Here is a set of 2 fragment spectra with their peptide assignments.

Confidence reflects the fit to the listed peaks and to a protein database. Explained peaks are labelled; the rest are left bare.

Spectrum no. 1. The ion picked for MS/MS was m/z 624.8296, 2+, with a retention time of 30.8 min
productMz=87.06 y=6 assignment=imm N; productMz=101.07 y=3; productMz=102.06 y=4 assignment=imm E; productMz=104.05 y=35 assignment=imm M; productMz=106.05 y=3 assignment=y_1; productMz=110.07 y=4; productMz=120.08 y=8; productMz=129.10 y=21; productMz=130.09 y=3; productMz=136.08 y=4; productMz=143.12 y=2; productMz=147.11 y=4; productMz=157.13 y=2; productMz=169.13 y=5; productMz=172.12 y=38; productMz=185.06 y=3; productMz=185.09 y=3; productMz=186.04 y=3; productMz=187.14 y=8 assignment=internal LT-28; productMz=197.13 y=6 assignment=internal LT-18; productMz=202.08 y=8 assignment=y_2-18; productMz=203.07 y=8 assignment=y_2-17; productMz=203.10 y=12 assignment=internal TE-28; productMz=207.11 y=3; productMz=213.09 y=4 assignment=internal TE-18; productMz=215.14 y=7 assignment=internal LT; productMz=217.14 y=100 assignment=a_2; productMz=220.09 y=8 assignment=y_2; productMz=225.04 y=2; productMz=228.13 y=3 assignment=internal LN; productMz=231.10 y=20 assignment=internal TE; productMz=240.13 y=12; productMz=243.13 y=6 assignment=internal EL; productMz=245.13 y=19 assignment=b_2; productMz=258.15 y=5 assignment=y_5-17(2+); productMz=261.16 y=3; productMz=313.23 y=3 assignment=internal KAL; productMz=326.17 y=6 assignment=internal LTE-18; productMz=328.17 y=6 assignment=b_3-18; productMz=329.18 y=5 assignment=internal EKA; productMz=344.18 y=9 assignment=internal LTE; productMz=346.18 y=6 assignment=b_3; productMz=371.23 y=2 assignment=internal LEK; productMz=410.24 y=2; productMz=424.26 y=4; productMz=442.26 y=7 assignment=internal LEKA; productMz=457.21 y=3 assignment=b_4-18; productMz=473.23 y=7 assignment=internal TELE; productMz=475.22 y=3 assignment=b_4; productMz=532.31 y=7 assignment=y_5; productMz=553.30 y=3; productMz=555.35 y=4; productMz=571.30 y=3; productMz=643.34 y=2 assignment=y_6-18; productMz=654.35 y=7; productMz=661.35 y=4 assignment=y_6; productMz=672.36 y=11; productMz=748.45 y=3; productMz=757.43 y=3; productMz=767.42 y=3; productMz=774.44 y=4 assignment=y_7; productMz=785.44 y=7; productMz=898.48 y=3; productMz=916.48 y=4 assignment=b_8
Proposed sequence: MLTELEKALNS (prob. 99%)
Mods: none
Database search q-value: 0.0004
Observed mass: 1247.645 Da

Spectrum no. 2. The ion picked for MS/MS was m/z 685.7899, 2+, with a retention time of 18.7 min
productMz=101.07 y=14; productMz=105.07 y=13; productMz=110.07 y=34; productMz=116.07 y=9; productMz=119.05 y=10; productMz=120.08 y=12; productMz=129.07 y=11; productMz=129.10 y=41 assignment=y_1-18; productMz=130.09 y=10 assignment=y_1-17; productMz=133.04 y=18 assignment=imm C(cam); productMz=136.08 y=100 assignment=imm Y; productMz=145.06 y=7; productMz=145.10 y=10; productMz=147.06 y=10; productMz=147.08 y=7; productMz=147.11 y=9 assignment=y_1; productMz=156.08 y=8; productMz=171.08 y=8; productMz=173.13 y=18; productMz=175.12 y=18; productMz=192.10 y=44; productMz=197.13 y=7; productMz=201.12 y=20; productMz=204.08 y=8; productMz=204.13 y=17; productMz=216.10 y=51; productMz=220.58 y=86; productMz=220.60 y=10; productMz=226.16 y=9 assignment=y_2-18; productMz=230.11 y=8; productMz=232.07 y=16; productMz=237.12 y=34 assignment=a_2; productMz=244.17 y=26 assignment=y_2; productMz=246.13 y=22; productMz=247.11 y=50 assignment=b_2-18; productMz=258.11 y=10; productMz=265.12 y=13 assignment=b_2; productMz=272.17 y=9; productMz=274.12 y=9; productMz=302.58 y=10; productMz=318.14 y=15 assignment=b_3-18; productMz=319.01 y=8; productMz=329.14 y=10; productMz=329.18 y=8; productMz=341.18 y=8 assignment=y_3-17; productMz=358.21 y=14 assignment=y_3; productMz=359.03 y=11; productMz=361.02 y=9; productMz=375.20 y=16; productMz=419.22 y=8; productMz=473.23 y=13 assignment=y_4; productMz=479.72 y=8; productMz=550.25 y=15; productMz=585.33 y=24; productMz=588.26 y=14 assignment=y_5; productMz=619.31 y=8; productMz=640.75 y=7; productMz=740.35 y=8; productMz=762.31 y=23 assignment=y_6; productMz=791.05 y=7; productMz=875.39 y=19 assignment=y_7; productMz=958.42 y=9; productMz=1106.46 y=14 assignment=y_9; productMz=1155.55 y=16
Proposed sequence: YTAC(+57.02)LC(+71.04)DDNPK (prob. 90%)
Mods: carbamidomethylation on C4 and propionamide on C6
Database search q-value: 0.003
Observed mass: 1369.565 Da

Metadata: Enzymatic digestion was performed using trypsin. The spectra come from Q Exactive HF, and fragmentation was by HCD.